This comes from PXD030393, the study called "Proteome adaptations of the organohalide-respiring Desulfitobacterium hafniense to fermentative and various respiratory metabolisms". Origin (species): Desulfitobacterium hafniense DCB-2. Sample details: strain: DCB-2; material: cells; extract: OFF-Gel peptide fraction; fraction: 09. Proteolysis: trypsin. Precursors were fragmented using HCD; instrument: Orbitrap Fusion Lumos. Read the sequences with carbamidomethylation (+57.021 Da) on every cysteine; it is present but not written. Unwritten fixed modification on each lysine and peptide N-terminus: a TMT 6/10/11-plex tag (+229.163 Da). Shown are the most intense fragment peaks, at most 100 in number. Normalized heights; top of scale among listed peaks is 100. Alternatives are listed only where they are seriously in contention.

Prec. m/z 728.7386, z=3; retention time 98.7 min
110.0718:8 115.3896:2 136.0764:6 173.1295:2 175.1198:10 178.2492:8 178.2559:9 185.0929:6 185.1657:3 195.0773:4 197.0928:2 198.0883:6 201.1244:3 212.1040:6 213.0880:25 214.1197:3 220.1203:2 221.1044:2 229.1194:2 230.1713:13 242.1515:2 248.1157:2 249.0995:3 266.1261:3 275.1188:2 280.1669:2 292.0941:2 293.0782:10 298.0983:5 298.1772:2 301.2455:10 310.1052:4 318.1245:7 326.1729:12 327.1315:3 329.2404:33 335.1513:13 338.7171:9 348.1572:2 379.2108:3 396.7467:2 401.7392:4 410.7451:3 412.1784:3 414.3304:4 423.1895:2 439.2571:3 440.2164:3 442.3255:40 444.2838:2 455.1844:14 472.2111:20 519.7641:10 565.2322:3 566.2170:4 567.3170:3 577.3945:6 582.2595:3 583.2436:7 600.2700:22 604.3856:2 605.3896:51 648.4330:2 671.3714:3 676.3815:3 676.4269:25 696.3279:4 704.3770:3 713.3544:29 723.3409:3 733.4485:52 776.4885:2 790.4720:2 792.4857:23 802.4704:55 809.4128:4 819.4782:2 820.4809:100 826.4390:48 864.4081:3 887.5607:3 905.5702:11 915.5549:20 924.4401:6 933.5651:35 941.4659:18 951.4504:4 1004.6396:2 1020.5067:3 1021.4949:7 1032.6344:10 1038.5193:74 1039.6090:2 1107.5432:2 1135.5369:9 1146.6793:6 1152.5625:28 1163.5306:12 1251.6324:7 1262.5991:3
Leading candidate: VIYAGSLVNPDILQHCR
Chance of being right: 99%
Modifications: only the fixed ones
Mass error: +9.9 ppm
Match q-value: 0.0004
Source protein: Precorrin-4 C11-methyltransferase (Dhaf_1298, B8G236)
Location: 39-55
Precursor neutral mass: 2183.194 Da
Assignments: 110.0718 (immonium H), 136.0764 (immonium Y), 173.1295 (SL-CO internal), 175.1198 (y1), 185.0929 (PD-CO internal), 201.1244 (SL internal), 212.1040 (NP internal), 213.0880 (PD internal), 214.1197 (VN internal), 229.1194 (DI internal), 230.1713 (tag ion), 242.1515 (LQ internal), 266.1261 (QH internal), 298.0983 (HC internal), 301.2455 (a1), 318.1245 (y2-NH3), 326.1729 (PDI internal), 327.1315 (NPD internal), 329.2404 (b1), 335.1513 (y2), 379.2108 (LQH internal), 414.3304 (a2), 439.2571 (PDIL internal), 440.2164 (NPDI internal), 442.3255 (b2), 455.1844 (y3-NH3), 472.2111 (y3), 519.7641 (y8 2+), 567.3170 (PDILQ internal), 577.3945 (a3), 582.2595 (y4-H2O), 583.2436 (y4-NH3), 600.2700 (y4), 605.3896 (b3), 648.4330 (a4), 676.4269 (b4), 696.3279 (y5-NH3), 704.3770 (PDILQH internal), 713.3544 (y5), 733.4485 (b5), 792.4857 (a6), 802.4704 (b6-H2O), 809.4128 (y6-NH3), 820.4809 (b6), 826.4390 (y6), 905.5702 (a7), 915.5549 (b7-H2O), 924.4401 (y7-NH3), 933.5651 (b7), 941.4659 (y7), 1004.6396 (a8), 1020.5067 (y8-H2O), 1021.4949 (y8-NH3), 1032.6344 (b8), 1038.5193 (y8), 1135.5369 (y9-NH3), 1146.6793 (b9), 1152.5625 (y9), 1251.6324 (y10)